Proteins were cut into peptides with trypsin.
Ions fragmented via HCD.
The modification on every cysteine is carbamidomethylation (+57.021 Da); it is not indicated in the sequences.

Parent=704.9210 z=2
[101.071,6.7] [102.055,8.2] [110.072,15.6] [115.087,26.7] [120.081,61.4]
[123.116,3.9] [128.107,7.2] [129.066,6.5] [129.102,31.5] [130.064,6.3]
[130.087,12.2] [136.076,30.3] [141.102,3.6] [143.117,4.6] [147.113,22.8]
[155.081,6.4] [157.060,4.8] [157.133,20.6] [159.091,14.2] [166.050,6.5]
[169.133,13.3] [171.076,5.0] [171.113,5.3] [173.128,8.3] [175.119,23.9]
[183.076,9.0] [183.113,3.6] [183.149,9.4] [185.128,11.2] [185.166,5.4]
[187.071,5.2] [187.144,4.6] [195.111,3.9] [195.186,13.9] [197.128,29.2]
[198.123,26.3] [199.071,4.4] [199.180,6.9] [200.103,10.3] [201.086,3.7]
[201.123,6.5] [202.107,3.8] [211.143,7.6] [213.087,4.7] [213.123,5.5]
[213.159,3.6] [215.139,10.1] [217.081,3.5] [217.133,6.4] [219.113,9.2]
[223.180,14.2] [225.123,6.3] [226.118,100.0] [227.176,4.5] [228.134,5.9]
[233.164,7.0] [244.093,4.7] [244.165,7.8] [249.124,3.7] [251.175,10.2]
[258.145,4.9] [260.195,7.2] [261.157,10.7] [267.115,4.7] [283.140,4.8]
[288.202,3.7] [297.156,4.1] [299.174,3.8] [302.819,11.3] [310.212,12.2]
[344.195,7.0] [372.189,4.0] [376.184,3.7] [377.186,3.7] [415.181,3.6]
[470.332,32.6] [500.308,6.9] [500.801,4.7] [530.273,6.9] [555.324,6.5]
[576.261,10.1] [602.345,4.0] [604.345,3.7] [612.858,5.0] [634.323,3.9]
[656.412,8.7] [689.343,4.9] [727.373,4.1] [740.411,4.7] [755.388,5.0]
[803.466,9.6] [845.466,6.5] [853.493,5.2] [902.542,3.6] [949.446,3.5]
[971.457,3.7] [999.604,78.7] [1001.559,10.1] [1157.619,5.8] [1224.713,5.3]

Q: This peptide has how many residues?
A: It has 12 residues.

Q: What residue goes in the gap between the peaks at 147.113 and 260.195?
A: It works out to 113.082, which fits leucine or isoleucine (L/I) (residue mass 113.084).

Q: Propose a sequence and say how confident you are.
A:
#1 ALPQPVFWPLLK: very high

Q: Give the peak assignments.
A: {"y8": 999.60, "immonium F": 120.08, "y4": 470.33, "y1-H2O": 129.10, "y1": 147.11, "a2": 157.13, "immonium W": 159.09, "y1-NH3": 130.09, "b2": 185.13, "y6": 803.47, "y5": 656.41, "y2": 260.20, "internal PVF": 344.20, "internal PVFW": 530.27, "y8^2": 500.31, "immonium Q": 101.07, "y10": 1224.71, "internal PQPVFW": 755.39, "y10^2": 612.86, "internal PVFWPL": 740.41, "y10-NH3^2": 604.35, "y7": 902.54}

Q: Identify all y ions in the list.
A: y1, y2, y4, y5, y6, y7, y8 and y10.

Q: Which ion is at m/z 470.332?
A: m/z 470.332 is labelled y4, which refers to the last 4 residues (PLLK), charge 1+.

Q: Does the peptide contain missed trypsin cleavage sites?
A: None present.

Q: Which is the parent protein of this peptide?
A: Pleckstrin homology domain-containing family M member 1 (Plekhm1, Q7TSI1), residues 82 to 93.